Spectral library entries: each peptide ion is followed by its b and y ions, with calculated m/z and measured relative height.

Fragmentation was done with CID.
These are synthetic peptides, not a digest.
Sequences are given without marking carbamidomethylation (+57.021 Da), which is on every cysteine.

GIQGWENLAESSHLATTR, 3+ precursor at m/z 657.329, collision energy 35
299.171 <67>(b3)  356.193 <44>(b4)
436.733 <44>(y8^2)  501.254 <44>(y9^2)
536.773 <78>(y10^2)  542.272 <78>(b5)
593.315 <22>(y11^2)  650.336 <133>(y12^2)
671.315 <22>(b6)  705.326 <22>(b13^2)
714.857 <411>(y13^2)  785.358 <11>(b7)
807.897 <311>(y14^2)  836.408 <999>(y15^2)
900.437 <522>(y16^2)

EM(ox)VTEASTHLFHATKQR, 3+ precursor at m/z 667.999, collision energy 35
277.085 <29>(b2)  302.182 <29>(y5^2)
303.178 <29>(y2)  370.712 <43>(y6^2)
376.154 <29>(b3)  431.272 <29>(y3)
444.246 <29>(y7^2)  477.201 <14>(b4)
500.788 <72>(y8^2)  501.713 <29>(b9^2)
532.320 <43>(y4)  558.255 <29>(b10^2)
569.317 <87>(y9^2)  603.357 <130>(y5)
606.244 <58>(b5)  619.841 <116>(y10^2)
631.790 <116>(b11^2)  663.357 <58>(y11^2)
677.281 <14>(b6)  698.876 <927>(y12^2)
700.319 <29>(b12^2)  735.838 <14>(b13^2)
740.416 <58>(y6)  763.397 <622>(y13^2)
764.313 <58>(b7)  786.362 <29>(b14^2)
813.921 <999>(y14^2)  850.409 <58>(b15^2)
863.455 <594>(y15^2)  865.361 <29>(b8)
887.485 <58>(y7)  914.438 <43>(b16^2)
936.973 <14>(y16^2)  1000.569 <14>(y8)

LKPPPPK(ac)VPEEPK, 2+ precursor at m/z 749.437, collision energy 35
531.795 <70>(y9^2)  580.322 <10>(y10^2)
628.848 <999>(y11^2)  1062.583 <10>(y9)
1159.636 <20>(y10)  1254.709 <10>(b11)
1256.688 <30>(y11)

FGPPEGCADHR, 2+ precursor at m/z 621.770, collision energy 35
312.178 <220>(y2)  427.205 <10>(y3)
471.198 <20>(y8^2)  498.242 <20>(y4)
519.725 <999>(y9^2)  528.245 <50>(b5)
548.235 <110>(y10^2)  585.267 <10>(b6)
658.273 <10>(y5)  715.294 <80>(y6)
844.337 <20>(y7)  931.361 <100>(b9)
941.389 <110>(y8)  1038.442 <20>(y9)
1068.420 <30>(b10)

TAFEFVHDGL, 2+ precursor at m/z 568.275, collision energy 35
173.092 <80>(b2)  304.150 <20>(y3)
320.160 <80>(b3)  408.698 <10>(y7^2)
416.703 <10>(b7^2)  441.209 <290>(y4)
449.203 <120>(b4)  474.217 <40>(b8^2)
482.232 <999>(y8^2)  502.727 <300>(b9^2)
517.751 <60>(y9^2)  540.278 <390>(y5)
596.271 <90>(b5)  687.346 <470>(y6)
695.340 <160>(b6)  816.389 <370>(y7)
832.399 <80>(b7)  947.426 <30>(b8)
963.457 <929>(y8)  1004.447 <130>(b9)
1034.494 <20>(y9)

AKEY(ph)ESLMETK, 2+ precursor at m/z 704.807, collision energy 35
200.139 <50>(b2)  248.160 <340>(y2)
311.167 <50>(y5^2)  329.182 <150>(b3)
351.131 <20>(b5^2)  354.683 <140>(y6^2)
377.203 <180>(y3)  394.647 <30>(b6^2)
451.189 <50>(b7^2)  508.244 <619>(y4)
516.709 <30>(b8^2)  540.720 <190>(y8^2)
572.212 <290>(b4)  581.230 <769>(b9^2)
605.241 <130>(y9^2)  621.328 <280>(y5)
631.754 <400>(b10^2)  669.288 <769>(y10^2)
788.286 <90>(b6)  837.402 <290>(y7)
901.370 <480>(b7)  1032.411 <509>(b8)
1080.432 <599>(y8)  1161.453 <999>(b9)
1209.474 <819>(y9)  1262.501 <310>(b10)

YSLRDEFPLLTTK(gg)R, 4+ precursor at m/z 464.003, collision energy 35
175.119 <50>(y1)  244.817 <20>(y5^3)
251.103 <150>(b2)  259.656 <50>(y3^2)
260.648 <30>(b4^2)  310.180 <310>(y4^2)
314.863 <180>(y7^3)  318.161 <30>(b5^2)
364.187 <30>(b3)  366.722 <140>(y5^2)
382.682 <50>(b6^2)  406.900 <20>(y9^3)
417.257 <140>(y2)  423.264 <60>(y6^2)
445.242 <260>(y10^3)  471.790 <160>(y7^2)
497.276 <50>(y11^3)  504.743 <350>(b8^2)
518.305 <340>(y3)  520.288 <40>(b4)
534.970 <400>(y12^3)  545.324 <80>(y8^2)
560.298 <20>(b13^3)  561.285 <999>(b9^2)
563.981 <300>(y13^3)  609.846 <30>(y9^2)
617.827 <150>(b10^2)  619.352 <599>(y4)
635.315 <20>(b5)  667.359 <50>(y10^2)
668.351 <50>(b11^2)  732.436 <120>(y5)
764.357 <30>(b6)  845.520 <20>(y6)
911.426 <70>(b7)  1121.563 <10>(b9)

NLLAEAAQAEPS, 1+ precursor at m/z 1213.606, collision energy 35
531.241 <10>(y5)  541.298 <10>(b5)
612.335 <20>(b6)  683.372 <30>(b7)
811.431 <100>(b8)  882.468 <190>(b9)
1011.511 <999>(b10)  1108.563 <50>(b11)

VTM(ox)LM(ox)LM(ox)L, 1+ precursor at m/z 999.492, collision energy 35
348.159 <10>(b3)  392.221 <60>(y3)
461.243 <50>(b4)  539.257 <160>(y4)
608.278 <280>(b5)  652.341 <170>(y5)
721.362 <579>(b6)  799.376 <220>(y6)
868.398 <999>(b7)  900.424 <30>(y7)

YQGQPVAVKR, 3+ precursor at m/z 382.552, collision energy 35
292.129 <190>(b2)  335.224 <130>(y6^2)
402.282 <20>(y3)  427.764 <999>(y8^2)
473.319 <80>(y4)  477.209 <20>(b4)
491.793 <110>(y9^2)  669.441 <70>(y6)

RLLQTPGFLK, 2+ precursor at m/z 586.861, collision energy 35
260.197 <210>(y2)  270.192 <20>(b2)
355.221 <30>(b6^2)  383.277 <110>(b3)
407.265 <80>(y3)  457.266 <100>(b8^2)
464.287 <40>(y4)  511.335 <250>(b4)
513.808 <40>(b9^2)  561.340 <460>(y5)
612.383 <490>(b5)  662.387 <140>(y6)
766.457 <350>(b7)  790.446 <30>(y7)
903.530 <50>(y8)  913.525 <999>(b8)
1016.614 <70>(y9)  1026.609 <969>(b9)

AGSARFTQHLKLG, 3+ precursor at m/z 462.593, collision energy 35
189.123 <141>(y2)  216.098 <42>(b3)
284.184 <577>(y5^2)  287.135 <28>(b4)
295.656 <14>(b6^2)  317.218 <295>(y3)
346.180 <127>(b7^2)  348.214 <28>(y6^2)
398.737 <113>(y7^2)  410.209 <98>(b8^2)
430.302 <549>(y4)  443.236 <295>(b5)
472.272 <70>(y8^2)  478.738 <366>(b9^2)
535.281 <464>(b10^2)  550.322 <127>(y9^2)
567.361 <830>(y5)  585.841 <253>(y10^2)
590.305 <211>(b6)  599.328 <352>(b11^2)
629.357 <971>(y11^2)  655.870 <98>(b12^2)
657.867 <999>(y12^2)  691.352 <197>(b7)
695.420 <70>(y6)  796.468 <14>(y7)
819.411 <352>(b8)  956.470 <42>(b9)
1069.554 <28>(b10)

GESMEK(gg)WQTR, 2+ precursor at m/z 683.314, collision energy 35
274.103 <30>(b3)  276.167 <180>(y2)
404.225 <240>(y3)  405.144 <60>(b4)
416.725 <20>(y5^2)  481.246 <60>(y6^2)
534.186 <50>(b5)  546.766 <190>(y7^2)
590.305 <999>(y4)  596.259 <10>(b9^2)
654.804 <110>(y9^2)  776.324 <250>(b6)
832.442 <290>(y5)  961.485 <190>(y6)
962.404 <220>(b7)  1090.462 <130>(b8)
1092.526 <20>(y7)  1179.557 <40>(y8)
1191.510 <60>(b9)

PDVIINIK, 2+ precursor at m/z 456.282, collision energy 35
147.113 <30>(y1)  213.087 <739>(b2)
260.197 <40>(y2)  312.155 <480>(b3)
374.240 <160>(y3)  407.755 <50>(y7^2)
425.239 <160>(b4)  487.324 <609>(y4)
538.324 <50>(b5)  600.408 <879>(y5)
652.366 <60>(b6)  699.476 <999>(y6)
765.451 <50>(b7)  814.503 <460>(y7)